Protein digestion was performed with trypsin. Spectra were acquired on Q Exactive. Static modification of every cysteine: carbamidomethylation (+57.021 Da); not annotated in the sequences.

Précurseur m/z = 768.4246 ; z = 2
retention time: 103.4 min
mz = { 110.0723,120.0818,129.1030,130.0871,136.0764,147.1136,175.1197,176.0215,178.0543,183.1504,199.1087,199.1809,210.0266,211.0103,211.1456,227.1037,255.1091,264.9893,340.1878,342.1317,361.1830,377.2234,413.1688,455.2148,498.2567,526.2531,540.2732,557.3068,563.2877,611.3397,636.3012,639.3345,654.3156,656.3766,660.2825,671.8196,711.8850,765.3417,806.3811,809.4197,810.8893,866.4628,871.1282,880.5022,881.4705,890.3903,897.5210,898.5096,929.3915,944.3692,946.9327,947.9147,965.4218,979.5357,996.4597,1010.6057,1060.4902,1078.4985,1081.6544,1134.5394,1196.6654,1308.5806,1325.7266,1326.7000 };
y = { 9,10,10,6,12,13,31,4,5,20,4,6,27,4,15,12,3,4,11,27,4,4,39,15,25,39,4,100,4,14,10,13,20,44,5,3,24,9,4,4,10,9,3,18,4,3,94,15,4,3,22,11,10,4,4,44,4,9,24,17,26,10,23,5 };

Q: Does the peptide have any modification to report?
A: No modification to report.

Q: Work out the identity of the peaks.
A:
175.12	y1 +R
361.18	y3 +AD
557.31	y5 +PV
656.38	y6 +V
897.52	y8 +QL
1010.61	y9 +I
1081.65	y10 +A
1196.67	y11 +D
1325.73	y12 +E
711.89	y13²⁺ +P
211.15	b2 +LP
340.19	b3 +E
455.21	b4 +D
526.25	b5 +A
639.33	b6 +I
540.27	y5-NH3
880.50	y8-NH3
183.15	a2
498.26	a5
611.34	a6
199.11	int(PE-CO)
227.10	int(PE)
342.13	int(PED)
413.17	int(PEDA)
654.32	int(PEDAIQ)

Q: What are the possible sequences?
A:
* LPEDAIQLVPVADR	0.99

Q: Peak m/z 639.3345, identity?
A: The annotation at m/z 639.3345 is b6, which stands for the first 6 residues (LPEDAI), charge 1+.

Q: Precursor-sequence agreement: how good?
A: We calculate m/z 768.4250, so the error is -0.6 ppm.